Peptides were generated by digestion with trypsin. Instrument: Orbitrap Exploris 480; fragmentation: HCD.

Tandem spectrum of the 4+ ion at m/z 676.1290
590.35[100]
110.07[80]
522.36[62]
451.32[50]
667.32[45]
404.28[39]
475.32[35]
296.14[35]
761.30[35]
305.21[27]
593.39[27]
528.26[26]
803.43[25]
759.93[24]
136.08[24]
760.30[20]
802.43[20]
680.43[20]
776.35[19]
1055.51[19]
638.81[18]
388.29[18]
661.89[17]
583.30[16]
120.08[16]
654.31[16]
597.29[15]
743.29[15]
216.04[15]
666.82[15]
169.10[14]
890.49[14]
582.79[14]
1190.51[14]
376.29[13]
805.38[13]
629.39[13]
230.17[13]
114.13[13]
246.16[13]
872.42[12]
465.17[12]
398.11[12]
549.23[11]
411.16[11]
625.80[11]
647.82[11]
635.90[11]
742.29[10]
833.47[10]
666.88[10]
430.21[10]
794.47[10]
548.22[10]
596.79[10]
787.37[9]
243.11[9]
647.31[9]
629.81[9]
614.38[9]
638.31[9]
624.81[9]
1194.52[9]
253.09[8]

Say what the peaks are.
120.08: immonium F | 136.08: immonium Y | 216.04: immonium Y(ph) | 305.21: whole tag | 376.29: a1 | 404.28: b1 | 430.21: int. PAFN | 451.32: y1 | 522.36: y2 | 593.39: y3 | 647.31: b2 | 666.88: b6-H2O++ | 680.43: y4 | 759.93: b8++ | 787.37: b4-H2O | 794.47: y5 | 805.38: b4 | 833.47: b9++ | 890.49: b10++

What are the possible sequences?
* [TMTpro]-VY[Phospho]GTIK[TMTpro]PAFNQNSAAK[TMTpro] (99%)

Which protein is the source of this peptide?
SH3 and multiple ankyrin repeat domains protein 2 (SHANK2, Q9UPX8), residues 916 to 931.

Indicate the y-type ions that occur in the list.
y1, y2, y3, y4 and y5.